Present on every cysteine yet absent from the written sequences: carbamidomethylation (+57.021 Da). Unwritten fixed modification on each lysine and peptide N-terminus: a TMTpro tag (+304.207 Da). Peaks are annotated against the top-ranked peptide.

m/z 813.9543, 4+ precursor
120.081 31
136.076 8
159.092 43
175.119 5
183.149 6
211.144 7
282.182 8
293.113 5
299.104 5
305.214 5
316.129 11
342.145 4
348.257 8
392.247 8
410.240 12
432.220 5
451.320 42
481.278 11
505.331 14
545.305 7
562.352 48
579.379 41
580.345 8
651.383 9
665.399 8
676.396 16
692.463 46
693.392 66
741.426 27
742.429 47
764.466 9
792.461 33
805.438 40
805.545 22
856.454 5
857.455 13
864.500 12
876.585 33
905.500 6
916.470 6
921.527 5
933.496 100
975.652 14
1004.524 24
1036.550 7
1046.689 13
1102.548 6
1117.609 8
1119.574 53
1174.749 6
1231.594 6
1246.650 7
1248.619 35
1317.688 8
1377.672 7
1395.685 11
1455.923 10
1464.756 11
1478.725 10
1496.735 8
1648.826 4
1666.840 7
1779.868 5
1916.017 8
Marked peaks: 120.08 imm F, 159.09 imm W, 183.15 int. PL-CO, 211.14 int. PL, 282.18 int. PLA, 305.21 tag ion, 316.13 int. WE, 392.25 b1, 410.24 int. PLAQ, 451.32 y1, 481.28 int. PLAQA, 505.33 b2, 562.35 b3, 579.38 y2, 580.35 int. PLAQAV, 676.40 b4, 692.46 y3, 805.44 b5, 805.55 y4, 876.59 y5, 905.50 a6, 916.47 b6-NH3, 933.50 b6, 975.65 y6, 1046.69 y7, 1102.55 b7-NH3, 1119.57 b7, 1174.75 y8, 1231.59 b8-NH3, 1248.62 b8, 1377.67 b9-H2O, 1395.69 b9, 1455.92 y11, 1478.73 b10-H2O, 1496.74 b10, 1648.83 b12-H2O, 1666.84 b12, 1779.87 b13-H2O
Best hit: SLGNEQWEFTLGMPLAQAVAILQK (confidence 0.99)
Modified residues: only the fixed ones | Molecular formula: C136[13C]14H240N32[15N]4O41S | Theoretical neutral mass: 3251.7874 Da | Precursor error: +0.2 ppm | Organism: Rattus norvegicus | Measured neutral mass: 3251.788 Da

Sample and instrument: The sample derives from Rattus norvegicus. Sample conditions: material: hippocampus; time: aged (70 weeks old at start); tmt mix: ethanol gavage and water gavage rats; fraction: 20. Enzyme used for proteolysis: trypsin. Instrument used: Q Exactive HF.